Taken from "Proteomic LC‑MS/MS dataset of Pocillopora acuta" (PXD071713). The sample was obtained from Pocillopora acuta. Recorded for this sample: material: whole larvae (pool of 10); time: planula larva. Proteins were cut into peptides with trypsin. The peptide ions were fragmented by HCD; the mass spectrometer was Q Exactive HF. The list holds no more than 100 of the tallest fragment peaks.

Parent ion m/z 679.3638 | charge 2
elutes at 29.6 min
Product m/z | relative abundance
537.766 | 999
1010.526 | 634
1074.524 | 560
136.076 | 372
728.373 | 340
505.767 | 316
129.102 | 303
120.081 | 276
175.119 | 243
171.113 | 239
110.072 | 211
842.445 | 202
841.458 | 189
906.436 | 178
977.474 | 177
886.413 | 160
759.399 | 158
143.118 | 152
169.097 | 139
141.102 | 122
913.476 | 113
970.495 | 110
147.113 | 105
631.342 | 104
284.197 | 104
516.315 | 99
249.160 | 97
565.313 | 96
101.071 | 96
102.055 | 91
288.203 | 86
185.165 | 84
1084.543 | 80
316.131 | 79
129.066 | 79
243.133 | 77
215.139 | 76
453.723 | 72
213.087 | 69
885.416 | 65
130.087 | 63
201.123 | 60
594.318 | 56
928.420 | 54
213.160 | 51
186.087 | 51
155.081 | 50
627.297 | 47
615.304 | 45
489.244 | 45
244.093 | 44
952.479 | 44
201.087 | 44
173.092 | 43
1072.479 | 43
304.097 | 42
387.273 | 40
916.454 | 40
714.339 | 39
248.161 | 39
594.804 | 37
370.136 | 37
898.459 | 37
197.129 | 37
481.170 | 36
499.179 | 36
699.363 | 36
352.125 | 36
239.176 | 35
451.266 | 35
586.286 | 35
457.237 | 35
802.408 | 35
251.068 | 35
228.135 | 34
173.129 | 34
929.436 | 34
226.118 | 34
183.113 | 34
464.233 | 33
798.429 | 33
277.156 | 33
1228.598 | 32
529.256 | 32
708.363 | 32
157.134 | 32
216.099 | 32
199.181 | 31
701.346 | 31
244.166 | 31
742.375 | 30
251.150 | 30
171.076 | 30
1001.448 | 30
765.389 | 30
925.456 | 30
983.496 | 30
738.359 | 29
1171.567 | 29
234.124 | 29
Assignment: GLIPAM[Oxidation]QDEVIR 0.99
PTMs: oxidation on M6; Theoretical neutral mass: 1356.7071 Da; Bond coverage: 10 of 11; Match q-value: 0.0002; Source protein: EF-hand domain-containing protein (PMEA_00009191, A0AAU9WPM9); Precursor neutral mass: 1356.713 Da
Peak assignments: {"Imm-Q": 101.07, "Imm-E": 102.06, "a2": 143.12, "b2": 171.11, "y1": 175.12, "b3": 284.20, "y2": 288.20, "int PAM[Oxidation]": 316.13, "y3": 387.27, "y7++": 453.72, "y8++": 489.24, "y9-CH4SO++": 505.77, "y4": 516.32, "y9-NH3++": 529.26, "y9++": 537.77, "y5": 631.34, "y6-NH3": 742.38, "y6": 759.40, "y7": 906.44, "y8-CH4SO": 913.48, "y8": 977.47, "y9-CH4SO": 1010.53, "y9": 1074.52}